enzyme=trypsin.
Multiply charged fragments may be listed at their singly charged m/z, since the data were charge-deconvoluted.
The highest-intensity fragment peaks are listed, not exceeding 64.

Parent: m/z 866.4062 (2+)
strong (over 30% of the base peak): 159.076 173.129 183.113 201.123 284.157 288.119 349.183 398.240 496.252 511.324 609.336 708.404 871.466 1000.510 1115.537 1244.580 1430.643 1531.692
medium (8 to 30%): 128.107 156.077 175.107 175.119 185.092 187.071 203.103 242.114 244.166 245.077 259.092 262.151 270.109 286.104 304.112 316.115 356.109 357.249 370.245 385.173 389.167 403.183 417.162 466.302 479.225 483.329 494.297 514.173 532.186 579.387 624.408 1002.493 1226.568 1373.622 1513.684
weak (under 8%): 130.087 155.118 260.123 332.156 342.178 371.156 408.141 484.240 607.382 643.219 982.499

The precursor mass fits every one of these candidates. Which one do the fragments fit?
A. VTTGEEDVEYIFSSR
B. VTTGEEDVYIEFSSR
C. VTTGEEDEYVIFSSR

Option C. Number of matched b and y ions: 12 for A, 11 for B and 14 for C.

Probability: 99%
Ions assigned:
m/z 175.119: y1 +R
m/z 262.151: y2 +S
m/z 349.183: y3 +S
m/z 496.252: y4 +F
m/z 609.336: y5 +I
m/z 708.404: y6 +V
m/z 871.466: y7 +Y
m/z 1000.510: y8 +E
m/z 1115.537: y9 +D
m/z 1244.580: y10 +E
m/z 1373.622: y11 +E
m/z 1430.643: y12 +G
m/z 1531.692: y13 +T
m/z 201.123: b2 +VT
m/z 332.156: y3-NH3
m/z 479.225: y4-NH3
m/z 982.499: y8-H2O
m/z 1226.568: y10-H2O
m/z 1513.684: y13-H2O
m/z 183.113: b2-H2O
m/z 284.157: b3-H2O
m/z 173.129: a2
m/z 159.076: internal-TG
m/z 175.107: internal-TT-CO
m/z 185.092: internal-TT-H2O
m/z 187.071: internal-GE
m/z 203.103: internal-TT
m/z 242.114: internal-TTG-H2O
m/z 245.077: internal-ED
m/z 259.092: internal-EE
m/z 260.123: internal-TTG
m/z 270.109: internal-TGE-H2O
m/z 288.119: internal-TGE
m/z 316.115: internal-GEE
m/z 389.167: internal-TTGE
m/z 408.141: internal-DEY
m/z 417.162: internal-TGEE